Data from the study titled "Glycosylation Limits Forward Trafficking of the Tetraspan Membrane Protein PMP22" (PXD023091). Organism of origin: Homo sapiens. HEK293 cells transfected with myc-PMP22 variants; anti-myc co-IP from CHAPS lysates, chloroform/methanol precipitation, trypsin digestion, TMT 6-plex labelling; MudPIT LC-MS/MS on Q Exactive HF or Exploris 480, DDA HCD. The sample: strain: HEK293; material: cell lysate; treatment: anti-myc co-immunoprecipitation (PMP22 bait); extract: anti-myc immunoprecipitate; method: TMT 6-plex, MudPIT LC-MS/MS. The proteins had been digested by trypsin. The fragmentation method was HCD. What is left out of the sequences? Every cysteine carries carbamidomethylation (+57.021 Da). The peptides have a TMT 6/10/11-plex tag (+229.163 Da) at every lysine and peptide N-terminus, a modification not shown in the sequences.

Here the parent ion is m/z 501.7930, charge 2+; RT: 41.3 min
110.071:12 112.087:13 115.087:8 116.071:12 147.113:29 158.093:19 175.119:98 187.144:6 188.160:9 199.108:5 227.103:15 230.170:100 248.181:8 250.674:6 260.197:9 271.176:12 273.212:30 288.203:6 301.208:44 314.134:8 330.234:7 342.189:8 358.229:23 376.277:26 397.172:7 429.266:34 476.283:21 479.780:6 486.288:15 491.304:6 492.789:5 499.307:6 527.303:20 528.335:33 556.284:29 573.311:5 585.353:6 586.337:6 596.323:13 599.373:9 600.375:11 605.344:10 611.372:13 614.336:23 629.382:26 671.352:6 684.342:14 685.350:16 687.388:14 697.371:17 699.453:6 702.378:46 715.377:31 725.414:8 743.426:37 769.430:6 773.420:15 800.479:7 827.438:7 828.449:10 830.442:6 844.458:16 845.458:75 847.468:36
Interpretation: APESTLR
Certainty: confident
Formula: C40[13C]4H76N11[15N]O14 | Intensity explained: 46% | Bonds covered: 5 of 6 | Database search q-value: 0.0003 | Source protein: HAUS augmin-like complex subunit 5 (HAUS5, O94927) | Position in protein: 26-32 | Taxon: Homo sapiens | Observed mass: 1001.571 Da | Stretches of unproven order: P2-E3
Ion assignments:
112.087  Imm-R-NH3
158.093  y(1)-NH3
175.119  y(1)
230.170  whole tag
271.176  y(2)-NH3
273.212  a(1)
288.203  y(2)
301.208  b(1)
314.134  internal PES
476.283  y(4)
492.789  precursor-H2O^2+
499.307  a(3)
527.303  b(3)
586.337  a(4)
596.323  b(4)-H2O
614.336  b(4)
685.350  y(6)-NH3
687.388  a(5)
697.371  b(5)-H2O
702.378  y(6)
715.377  b(5)